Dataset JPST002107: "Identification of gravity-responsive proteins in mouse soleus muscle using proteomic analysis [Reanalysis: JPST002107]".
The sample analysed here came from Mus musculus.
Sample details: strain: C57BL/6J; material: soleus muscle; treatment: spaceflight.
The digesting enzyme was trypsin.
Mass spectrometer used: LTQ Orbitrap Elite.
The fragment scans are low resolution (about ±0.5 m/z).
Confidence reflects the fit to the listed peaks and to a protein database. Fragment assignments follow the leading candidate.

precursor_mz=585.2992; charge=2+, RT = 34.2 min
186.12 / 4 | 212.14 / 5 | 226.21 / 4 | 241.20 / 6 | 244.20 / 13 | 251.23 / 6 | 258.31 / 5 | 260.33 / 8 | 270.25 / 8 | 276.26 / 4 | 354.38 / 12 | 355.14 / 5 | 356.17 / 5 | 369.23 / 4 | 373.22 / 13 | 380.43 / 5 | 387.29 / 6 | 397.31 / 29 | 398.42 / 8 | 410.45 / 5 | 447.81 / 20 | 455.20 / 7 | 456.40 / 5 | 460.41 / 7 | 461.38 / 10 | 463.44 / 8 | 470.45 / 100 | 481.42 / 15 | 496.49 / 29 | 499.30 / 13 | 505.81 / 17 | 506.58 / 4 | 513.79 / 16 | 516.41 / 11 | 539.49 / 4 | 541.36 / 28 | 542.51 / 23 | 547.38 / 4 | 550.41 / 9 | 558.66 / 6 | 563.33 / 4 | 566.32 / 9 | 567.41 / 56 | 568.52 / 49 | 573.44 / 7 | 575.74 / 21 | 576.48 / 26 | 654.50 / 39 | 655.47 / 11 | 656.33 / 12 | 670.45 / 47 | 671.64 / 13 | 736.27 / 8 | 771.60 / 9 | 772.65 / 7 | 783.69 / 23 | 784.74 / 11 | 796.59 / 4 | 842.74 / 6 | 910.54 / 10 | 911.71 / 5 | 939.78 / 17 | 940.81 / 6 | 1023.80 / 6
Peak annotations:
260.33 → y(2) +LK
397.31 → y(3) +H
496.49 → y(4) +V
567.41 → y(5) +A
654.50 → y(6) +S
387.29 → b(3) +[Carbamyl]-TNQ
516.41 → b(4) +E
910.54 → b(8)
550.41 → y(5)-NH3
241.20 → b(2)-H2O
369.23 → b(3)-H2O
499.30 → b(4)-NH3
656.33 → b(6)-H2O
576.48 → p-H2O²⁺
398.42 → y(3) M+1
655.47 → y(6) M+1
Interpretation: [Carbamyl]-TNQESAVHLK 0.85
Modified residues: carbamylation on the N-terminus; Calculated mass: 1168.5837 Da; Precursor mass error: +0.2 ppm; Matched intensity: 31%; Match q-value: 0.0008; Protein: Isoform 1 of Cytosolic 5'-nucleotidase 3A (Nt5c3a, Q9D020-1); Protein positions: 2-11; Species: Mus musculus; Measured neutral mass: 1168.584 Da; Stretches of unproven order: T1-Q3, L9-K10